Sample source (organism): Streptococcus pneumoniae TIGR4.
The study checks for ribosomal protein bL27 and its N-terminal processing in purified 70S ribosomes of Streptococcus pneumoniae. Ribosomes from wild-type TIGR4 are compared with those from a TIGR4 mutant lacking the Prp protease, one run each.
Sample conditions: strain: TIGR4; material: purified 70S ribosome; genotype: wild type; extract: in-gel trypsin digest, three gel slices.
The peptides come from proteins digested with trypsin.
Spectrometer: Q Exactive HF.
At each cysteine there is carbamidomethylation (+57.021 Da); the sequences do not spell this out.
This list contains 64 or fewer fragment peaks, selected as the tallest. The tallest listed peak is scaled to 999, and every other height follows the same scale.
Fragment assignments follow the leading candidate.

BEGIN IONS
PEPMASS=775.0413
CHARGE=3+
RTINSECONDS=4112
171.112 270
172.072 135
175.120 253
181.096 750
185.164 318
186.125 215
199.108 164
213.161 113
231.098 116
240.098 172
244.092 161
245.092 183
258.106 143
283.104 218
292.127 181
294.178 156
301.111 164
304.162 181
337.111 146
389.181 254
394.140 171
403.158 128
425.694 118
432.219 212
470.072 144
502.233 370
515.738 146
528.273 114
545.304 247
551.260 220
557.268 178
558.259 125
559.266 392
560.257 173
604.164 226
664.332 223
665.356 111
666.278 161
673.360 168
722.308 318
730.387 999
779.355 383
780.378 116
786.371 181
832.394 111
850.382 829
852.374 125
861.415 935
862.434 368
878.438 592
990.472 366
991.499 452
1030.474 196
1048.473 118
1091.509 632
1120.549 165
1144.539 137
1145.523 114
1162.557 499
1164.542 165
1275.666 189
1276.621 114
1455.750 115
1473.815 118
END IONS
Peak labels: AV internal 171.112, y1 175.120, b2-CH4SO 181.096, PT internal 199.108, TE internal 231.098, QE-H2O internal 240.098, b2 245.092, QE internal 258.106, YQ internal 292.127, y2 304.162, YQP internal 389.181, b4 403.158, y3 432.219, b5 502.233, y4-NH3 528.273, y4 545.304, b6 559.266, y5 673.360, b7 722.308, y6 730.387, b8 850.382, y7 861.415, y8 990.472, b10-H2O 1030.474, b10 1048.473, y9 1091.509, b11-NH3 1144.539, y10-NH3 1145.523, y10 1162.557, y13-H2O 1455.750
Putative peptide: M[Oxidation]PSAVGYQPTLATEMGQLQER
Probability: 99%
Theoretical neutral mass: 2322.0984 Da; Precursor mass error: +1.6 ppm; Matched intensity: 59%; Bond coverage: 17 of 20; Protein: ATP synthase subunit beta (atpD, Q97PT6); Neutral mass: 2322.102 Da